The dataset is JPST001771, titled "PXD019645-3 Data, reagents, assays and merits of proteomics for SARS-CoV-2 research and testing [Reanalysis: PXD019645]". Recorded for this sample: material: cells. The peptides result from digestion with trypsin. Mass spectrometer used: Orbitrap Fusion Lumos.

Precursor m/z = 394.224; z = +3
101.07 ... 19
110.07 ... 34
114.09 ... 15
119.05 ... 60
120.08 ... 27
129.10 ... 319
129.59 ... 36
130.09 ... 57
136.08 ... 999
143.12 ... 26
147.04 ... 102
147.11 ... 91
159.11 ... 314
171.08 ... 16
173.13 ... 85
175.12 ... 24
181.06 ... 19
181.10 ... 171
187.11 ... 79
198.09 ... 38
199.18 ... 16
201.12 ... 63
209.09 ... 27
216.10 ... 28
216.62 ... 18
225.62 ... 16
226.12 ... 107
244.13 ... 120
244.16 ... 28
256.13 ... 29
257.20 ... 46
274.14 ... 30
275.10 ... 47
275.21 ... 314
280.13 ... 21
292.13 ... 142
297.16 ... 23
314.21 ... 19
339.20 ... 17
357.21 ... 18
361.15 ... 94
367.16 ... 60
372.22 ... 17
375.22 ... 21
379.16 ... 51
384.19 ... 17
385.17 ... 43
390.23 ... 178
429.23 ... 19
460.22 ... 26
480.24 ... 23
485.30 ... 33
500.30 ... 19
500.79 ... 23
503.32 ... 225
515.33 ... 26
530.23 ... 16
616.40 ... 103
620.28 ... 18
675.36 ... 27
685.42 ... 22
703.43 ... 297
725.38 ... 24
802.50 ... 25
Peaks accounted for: 136.08 (Imm-Y); 129.10 (y1-H2O); 275.21 (y2); 703.43 (y6); 503.32 (y4); 390.23 (y3); 292.13 (b2); 244.13 (internal-DK); 616.40 (y5); 361.15 (b3-H2O); 147.11 (y1); 173.13 (internal-SL-CO); 187.11 (y3-NH3 2+); 201.12 (internal-SL); 130.09 (y1-NH3); 379.16 (b3); 275.10 (b2-NH3); 257.20 (y2-H2O); 198.09 (internal-QS-H2O); 129.59 (y2-NH3 2+); 485.30 (y4-H2O); 274.14 (internal-SVS); 256.13 (internal-SVS-H2O); 216.10 (internal-QS); 460.22 (b4-H2O); 802.50 (y7); 685.42 (y6-H2O); 314.21 (internal-SLL); 101.07 (Imm-Q); 500.30 (y9-H2O 2+); 429.23 (internal-SLLD); 357.21 (internal-LDK); 372.22 (y3-H2O)
Top candidate: YQSVSLLDKK - 0.99
PTMs: none
Formula: C53H89N13O17
Calculated mass: 1179.6499 Da
Bond coverage: 8 of 9
Measured neutral mass: 1179.650 Da